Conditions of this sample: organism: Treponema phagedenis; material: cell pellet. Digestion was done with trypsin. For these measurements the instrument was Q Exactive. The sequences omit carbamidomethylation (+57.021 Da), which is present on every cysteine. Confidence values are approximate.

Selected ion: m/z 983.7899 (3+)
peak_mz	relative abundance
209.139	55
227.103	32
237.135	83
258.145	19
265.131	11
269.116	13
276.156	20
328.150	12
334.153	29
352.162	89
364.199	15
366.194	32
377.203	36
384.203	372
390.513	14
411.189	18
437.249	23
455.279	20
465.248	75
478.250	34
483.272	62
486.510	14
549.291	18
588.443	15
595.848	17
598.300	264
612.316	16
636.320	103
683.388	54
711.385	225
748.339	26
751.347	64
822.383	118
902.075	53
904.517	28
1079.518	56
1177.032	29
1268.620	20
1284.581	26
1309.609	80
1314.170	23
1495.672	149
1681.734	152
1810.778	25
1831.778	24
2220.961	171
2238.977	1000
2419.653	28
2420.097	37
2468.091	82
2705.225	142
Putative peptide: FVHVDIPETTEGEGETEEKADSATTEK
Confidence: 99%
Mods: none; Elemental formula: C124H193N31O52; Monoisotopic mass: 2948.3411 Da; Backbone bonds with an ion: 16 of 26; Order not shown by the fragments: F1-H3, P7-T10, G12-E13, G14-E15, T16-E17, E18-K19, E26-K27
Ion assignments:
y2 276.156
y3 377.203
y4 478.250
y5 549.291
y6 636.320
y7 751.347
y8 822.383
y10 1079.518
y12 1309.609
y14 1495.672
y14^2 748.339
y16 1681.734
y17 1810.778
y21 2238.977
b3 384.203
b4 483.272
b5 598.300
b6 711.385
b11 1268.620
y2-18 258.145
y21-18 2220.961
b3-18 366.194
a4 455.279
a6 683.388
internal VH-28 209.139
internal PE 227.103
internal VH 237.135
internal PET 328.150
internal HVD 352.162
internal HVDI 465.248